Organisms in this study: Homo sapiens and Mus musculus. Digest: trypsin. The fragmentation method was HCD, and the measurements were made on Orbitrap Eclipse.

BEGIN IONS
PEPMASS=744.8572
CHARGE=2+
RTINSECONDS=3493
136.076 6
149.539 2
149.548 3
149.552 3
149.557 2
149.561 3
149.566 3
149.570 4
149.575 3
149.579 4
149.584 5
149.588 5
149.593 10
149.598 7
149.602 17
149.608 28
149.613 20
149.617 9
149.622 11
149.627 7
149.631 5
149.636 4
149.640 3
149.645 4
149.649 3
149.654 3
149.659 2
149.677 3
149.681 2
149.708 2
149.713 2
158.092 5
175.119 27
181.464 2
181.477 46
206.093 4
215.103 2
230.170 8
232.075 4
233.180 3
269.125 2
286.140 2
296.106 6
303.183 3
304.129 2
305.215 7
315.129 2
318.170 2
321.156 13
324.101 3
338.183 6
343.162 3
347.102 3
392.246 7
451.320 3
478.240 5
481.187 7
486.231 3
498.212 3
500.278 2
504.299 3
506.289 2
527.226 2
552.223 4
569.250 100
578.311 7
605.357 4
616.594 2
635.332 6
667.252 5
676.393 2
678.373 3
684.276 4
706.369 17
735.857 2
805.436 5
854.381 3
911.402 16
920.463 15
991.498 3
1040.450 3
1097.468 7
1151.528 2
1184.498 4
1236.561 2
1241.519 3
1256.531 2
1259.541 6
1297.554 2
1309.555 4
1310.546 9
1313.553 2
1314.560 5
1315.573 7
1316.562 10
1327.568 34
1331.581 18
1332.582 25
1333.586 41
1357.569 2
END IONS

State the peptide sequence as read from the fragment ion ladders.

For precursor m/z 744.8572 and charge 2+: neutral mass 1487.700 Da.

Take water plus a proton (19.018) as the start and read the y series from the C-terminus:
y1 175.119: +156.101 = R
y2 338.183: +163.064 = Y
y3 498.212: +160.029 = C(+57.02)
y4 569.250: +71.038 = A
y5 684.276: +115.026 = D
y7 854.381: +170.105 = a gap that fits A + V, or G + L/I (order open)
y8 911.402: +57.021 = G
y9 1040.450: +129.048 = E
y10 1097.468: +57.018 = G
Intact peptide (MH+) less the final y ion: 391.24 = S with the terminal +304.21

b-ion ladder, read starting at the N-terminus, from a single proton (1.007):
b1 392.246: +391.239 = S with the terminal +304.21
b ion 578.311: +186.065 = a gap that fits W, or A + D, or E + G (order open)
b ion 635.332: +57.021 = G
b ion 706.369: +71.037 = A
b ion 805.436: +99.067 = V
b ion 920.463: +115.027 = D
b ion 991.498: +71.035 = A
b ion 1151.528: +160.030 = C(+57.02)
From the last b ion up to MH+ less water: 319.17 = a gap that fits R + Y (order open)

The peptide assignment is [+304.2071]-SGEGAVDAC[+57.0215]YR, for which the calculated mass is 1487.700 Da.

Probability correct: 99%
Ion assignments: y1 +R (175.119), y2 +Y (338.183), y3 +C[+57.0215] (498.212), y4 +A (569.250), y5 +D (684.276), y7 +AV (854.381), y8 +G (911.402), y9 +E (1040.450), y10 +G (1097.468), b1 +[+304.2071]-S (392.246), b3 +GE (578.311), b4 +G (635.332), b5 +A (706.369), b6 +V (805.436), b7 +D (920.463), b8 +A (991.498), b9 +C[+57.0215] (1151.528), y1-NH3 (158.092), y2-NH3 (321.156), y3-NH3 (481.187), y4-NH3 (552.223), y5-NH3 (667.252), a5 (678.373), precursor-H2O(2+) (735.857), internal AVD (286.140), internal GEGA (315.129), internal GAVD (343.162), internal DAC[+57.0215] (347.102), imm(Y) (136.076), tag ion (305.215)